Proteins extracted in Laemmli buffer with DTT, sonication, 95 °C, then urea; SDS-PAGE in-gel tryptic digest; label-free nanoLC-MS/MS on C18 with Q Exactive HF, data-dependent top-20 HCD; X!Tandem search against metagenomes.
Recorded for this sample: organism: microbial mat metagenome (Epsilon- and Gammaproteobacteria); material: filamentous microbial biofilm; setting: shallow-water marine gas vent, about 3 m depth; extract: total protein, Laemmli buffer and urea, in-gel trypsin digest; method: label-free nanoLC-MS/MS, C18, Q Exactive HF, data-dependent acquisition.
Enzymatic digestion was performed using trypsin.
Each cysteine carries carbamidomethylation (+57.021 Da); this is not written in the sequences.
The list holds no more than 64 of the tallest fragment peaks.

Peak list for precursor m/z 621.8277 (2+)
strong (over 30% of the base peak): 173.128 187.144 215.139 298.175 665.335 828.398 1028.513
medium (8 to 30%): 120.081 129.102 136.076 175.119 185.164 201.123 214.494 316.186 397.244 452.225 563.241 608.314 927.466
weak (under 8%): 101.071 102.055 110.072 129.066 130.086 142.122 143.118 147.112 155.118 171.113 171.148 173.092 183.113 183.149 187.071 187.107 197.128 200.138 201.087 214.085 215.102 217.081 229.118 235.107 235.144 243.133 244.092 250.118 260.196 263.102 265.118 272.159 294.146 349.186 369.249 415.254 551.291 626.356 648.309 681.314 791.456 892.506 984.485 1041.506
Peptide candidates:
* TITVYGGVGYGR 98%
Chemical formula: C56H87N15O17
Monoisotopic mass: 1241.6404 Da
Explained intensity: 74%
Marked peaks: [(136.076, "immonium Y"), (173.128, "internal TV-CO"), (175.119, "y1+"), (183.113, "internal TV-H2O"), (187.144, "a2+"), (197.128, "b2-H2O+"), (201.123, "internal TV"), (215.139, "b2+"), (298.175, "b3-H2O+"), (316.186, "b3+"), (397.244, "b4-H2O+"), (415.254, "b4+"), (452.225, "y4+"), (551.291, "y5+"), (608.314, "y6+"), (648.309, "y7-NH3+"), (665.335, "y7+"), (828.398, "y8+"), (927.466, "y9+"), (1028.513, "y10+")]